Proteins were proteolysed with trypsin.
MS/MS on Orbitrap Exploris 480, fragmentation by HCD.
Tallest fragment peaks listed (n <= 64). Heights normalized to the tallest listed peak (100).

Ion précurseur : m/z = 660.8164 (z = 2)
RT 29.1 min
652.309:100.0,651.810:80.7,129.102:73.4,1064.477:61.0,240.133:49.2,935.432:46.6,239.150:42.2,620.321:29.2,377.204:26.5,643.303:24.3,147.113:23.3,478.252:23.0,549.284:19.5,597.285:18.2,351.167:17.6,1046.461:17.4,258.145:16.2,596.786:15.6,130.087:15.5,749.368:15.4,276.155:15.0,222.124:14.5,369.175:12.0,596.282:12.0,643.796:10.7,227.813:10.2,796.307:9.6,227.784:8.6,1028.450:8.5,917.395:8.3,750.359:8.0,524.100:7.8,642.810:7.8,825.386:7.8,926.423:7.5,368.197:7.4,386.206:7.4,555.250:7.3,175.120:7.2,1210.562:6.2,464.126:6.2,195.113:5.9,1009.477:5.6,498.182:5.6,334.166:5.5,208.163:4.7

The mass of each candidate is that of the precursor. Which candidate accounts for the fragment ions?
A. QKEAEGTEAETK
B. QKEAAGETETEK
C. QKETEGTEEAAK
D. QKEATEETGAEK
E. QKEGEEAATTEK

Select E (QKEGEEAATTEK). b and y ions that find a matching peak: 7 for A, 7 for B, 5 for C, 6 for D and 11 for E.

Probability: 99%
Marked peaks: 147.113 (y1); 276.155 (y2); 377.204 (y3); 478.252 (y4); 549.284 (y5); 620.321 (y6); 749.368 (y7); 935.432 (y9); 1064.477 (y10); 596.786 (y11²⁺); 386.206 (b3); 129.102 (y1-H2O); 130.087 (y1-NH3); 258.145 (y2-H2O); 1046.461 (y10-H2O); 239.150 (b2-H2O); 240.133 (b2-NH3); 368.197 (b3-H2O); 369.175 (b3-NH3); 555.250 (b5-NH3); 825.386 (b8-H2O); 926.423 (b9-H2O); 1028.450 (b10-NH3); 651.810 (parent-H2O²⁺); 652.309 (parent-NH3²⁺); 597.285 (y11²⁺ isotope)